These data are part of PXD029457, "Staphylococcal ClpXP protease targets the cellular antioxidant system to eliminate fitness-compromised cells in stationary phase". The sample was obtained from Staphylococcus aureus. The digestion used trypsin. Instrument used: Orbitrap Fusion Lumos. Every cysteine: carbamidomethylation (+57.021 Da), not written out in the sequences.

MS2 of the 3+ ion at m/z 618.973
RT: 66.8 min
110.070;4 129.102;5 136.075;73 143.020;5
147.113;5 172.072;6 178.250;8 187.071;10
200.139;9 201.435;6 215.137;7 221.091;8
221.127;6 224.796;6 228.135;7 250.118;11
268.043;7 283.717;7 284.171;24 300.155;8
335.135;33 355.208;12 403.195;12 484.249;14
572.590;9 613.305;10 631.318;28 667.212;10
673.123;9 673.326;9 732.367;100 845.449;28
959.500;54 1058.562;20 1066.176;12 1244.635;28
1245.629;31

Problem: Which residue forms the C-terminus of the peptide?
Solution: K, lysine.

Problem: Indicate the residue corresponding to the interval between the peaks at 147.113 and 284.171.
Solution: Subtraction gives 137.058, which matches the residue mass of histidine (H) (137.059).

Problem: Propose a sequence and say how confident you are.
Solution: YGNYLGEVNLTFEAHK
Probability correct: 0.99

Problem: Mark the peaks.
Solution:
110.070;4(immonium H) 129.102;5(y1-H2O) 136.075;73(immonium Y) 143.020;5(unassigned)
147.113;5(y1) 172.072;6(int(GN)) 178.250;8(unassigned) 187.071;10(int(GE))
200.139;9(int(NL-CO)) 201.435;6(unassigned) 215.137;7(int(LT)) 221.091;8(b2)
221.127;6(unassigned) 224.796;6(unassigned) 228.135;7(int(NL)) 250.118;11(unassigned)
268.043;7(unassigned) 283.717;7(unassigned) 284.171;24(y2) 300.155;8(int(LGE))
335.135;33(b3) 355.208;12(y3) 403.195;12(unassigned) 484.249;14(y4)
572.590;9(unassigned) 613.305;10(unassigned) 631.318;28(y5) 667.212;10(unassigned)
673.123;9(unassigned) 673.326;9(unassigned) 732.367;100(y6) 845.449;28(y7)
959.500;54(y8) 1058.562;20(y9) 1066.176;12(unassigned) 1244.635;28(y11)
1245.629;31(y11 iso1)

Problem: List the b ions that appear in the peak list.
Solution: b2 and b3.

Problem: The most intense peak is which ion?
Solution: m/z 732.367 is identified as y6, representing the last 6 residues (TFEAHK), charge 1+.

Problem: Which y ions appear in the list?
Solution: y1, y2, y3, y4, y5, y6, y7, y8, y9 and y11.

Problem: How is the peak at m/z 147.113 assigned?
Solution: At m/z 147.113: y1, corresponding to the last residue (K), charge 1+.